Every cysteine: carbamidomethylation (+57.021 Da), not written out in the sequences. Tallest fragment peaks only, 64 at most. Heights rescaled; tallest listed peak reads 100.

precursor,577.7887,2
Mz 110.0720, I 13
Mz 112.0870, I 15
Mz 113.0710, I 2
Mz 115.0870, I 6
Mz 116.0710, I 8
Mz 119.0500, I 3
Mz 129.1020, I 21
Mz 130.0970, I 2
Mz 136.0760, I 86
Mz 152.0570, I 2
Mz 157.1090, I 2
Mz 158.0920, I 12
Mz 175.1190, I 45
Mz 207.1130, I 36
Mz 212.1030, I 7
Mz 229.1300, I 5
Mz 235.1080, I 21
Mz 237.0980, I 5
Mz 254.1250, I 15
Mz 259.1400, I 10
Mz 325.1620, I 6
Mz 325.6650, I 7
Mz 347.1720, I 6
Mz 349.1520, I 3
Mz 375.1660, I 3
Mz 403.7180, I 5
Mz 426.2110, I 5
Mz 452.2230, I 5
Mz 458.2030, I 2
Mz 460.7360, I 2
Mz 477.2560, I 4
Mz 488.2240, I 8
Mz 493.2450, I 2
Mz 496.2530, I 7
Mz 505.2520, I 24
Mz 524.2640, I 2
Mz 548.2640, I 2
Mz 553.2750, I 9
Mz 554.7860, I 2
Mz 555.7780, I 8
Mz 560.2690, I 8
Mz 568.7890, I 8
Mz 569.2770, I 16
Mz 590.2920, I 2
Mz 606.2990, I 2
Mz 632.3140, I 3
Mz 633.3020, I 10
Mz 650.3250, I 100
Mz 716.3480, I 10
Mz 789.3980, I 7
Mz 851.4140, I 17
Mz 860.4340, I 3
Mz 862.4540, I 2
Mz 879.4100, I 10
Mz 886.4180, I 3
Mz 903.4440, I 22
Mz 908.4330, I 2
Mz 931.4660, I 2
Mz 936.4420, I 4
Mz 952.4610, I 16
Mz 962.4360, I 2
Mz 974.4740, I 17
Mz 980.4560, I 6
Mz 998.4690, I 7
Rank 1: YANRPGGYTR
Assignment confidence: 99%
Monoisotopic mass: 1153.5629 Da; Error: -0.0 ppm; Explained intensity: 78%; Bond coverage: 8 of 9; From protein: Large ribosomal subunit protein bL17m (mrpl8, Q1K8C8); Residues: 89-98; Residues the ladder does not order: Y1-A2
Assigned peaks:
ion	m/z
imm(R-NH3)	112.0870
imm(Y)	136.0760
y(1)-H2O	157.1090
y(1)-NH3	158.0920
y(1)	175.1190
a(2)	207.1130
internal PGG	212.1030
b(2)	235.1080
y(2)-NH3	259.1400
y(6)++	325.6650
b(3)	349.1520
internal PGGY	375.1660
y(7)++	403.7180
y(8)-NH3++	452.2230
y(8)++	460.7360
a(4)	477.2560
b(4)-NH3	488.2240
y(4)	496.2530
b(4)	505.2520
y(5)	553.2750
p-H2O++	568.7890
p-NH3++	569.2770
y(6)-H2O	632.3140
y(6)-NH3	633.3020
y(6)	650.3250
b(7)	716.3480
y(7)-NH3	789.3980
a(8)	851.4140
b(8)	879.4100
y(8)-NH3	903.4440
a(9)	952.4610
b(9)-H2O	962.4360
y(9)-NH3	974.4740
b(9)	980.4560

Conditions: Material from Neurospora crassa was analysed. Recorded for this sample: strain: FGSC 2489; genotype: wild type; medium: Vogel's salts, pre-grown on 2% sucrose; treatment: glucomannodextrins; dose: 2 mM; time: 2 minute. Digestion: trypsin. The experiment used Q Exactive as its mass spectrometer.